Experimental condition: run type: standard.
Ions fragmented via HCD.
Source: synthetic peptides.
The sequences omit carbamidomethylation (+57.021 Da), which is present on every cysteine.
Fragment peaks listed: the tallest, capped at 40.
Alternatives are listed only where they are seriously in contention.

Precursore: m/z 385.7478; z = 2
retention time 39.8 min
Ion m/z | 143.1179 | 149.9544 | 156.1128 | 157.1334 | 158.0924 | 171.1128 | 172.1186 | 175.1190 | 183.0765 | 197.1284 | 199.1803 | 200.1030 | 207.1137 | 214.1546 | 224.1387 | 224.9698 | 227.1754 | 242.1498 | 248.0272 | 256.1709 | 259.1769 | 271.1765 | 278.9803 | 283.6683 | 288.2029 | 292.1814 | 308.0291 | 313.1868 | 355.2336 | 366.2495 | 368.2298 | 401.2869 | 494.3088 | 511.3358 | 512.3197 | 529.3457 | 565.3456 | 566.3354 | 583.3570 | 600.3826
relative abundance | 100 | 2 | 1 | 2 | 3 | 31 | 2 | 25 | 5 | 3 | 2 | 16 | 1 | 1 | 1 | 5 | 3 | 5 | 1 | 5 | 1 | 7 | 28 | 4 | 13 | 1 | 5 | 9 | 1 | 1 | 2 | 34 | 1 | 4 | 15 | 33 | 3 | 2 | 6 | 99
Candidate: GLAQLLR (secure, 99%)
Molecular formula: C34H63N11O9
Mass error: +0.0 ppm
Share of listed intensity explained: 85%
Stretches of unproven order: G1-L2
Fragment annotation: y1 = 175.1190 | y2 = 288.2029 | y3 = 401.2869 | y4 = 529.3457 | y5 = 600.3826 | b2 = 171.1128 | b3 = 242.1498 | y1-NH3 = 158.0924 | y2-NH3 = 271.1765 | y4-H2O = 511.3358 | y4-NH3 = 512.3197 | y5-NH3 = 583.3570 | y5-NH3²⁺ = 292.1814 | b3-H2O = 224.1387 | a2 = 143.1179 | a3 = 214.1546 | internal LL-CO = 199.1803 | internal AQ = 200.1030 | internal LL = 227.1754 | internal LAQ = 313.1868 | internal QLL = 355.2336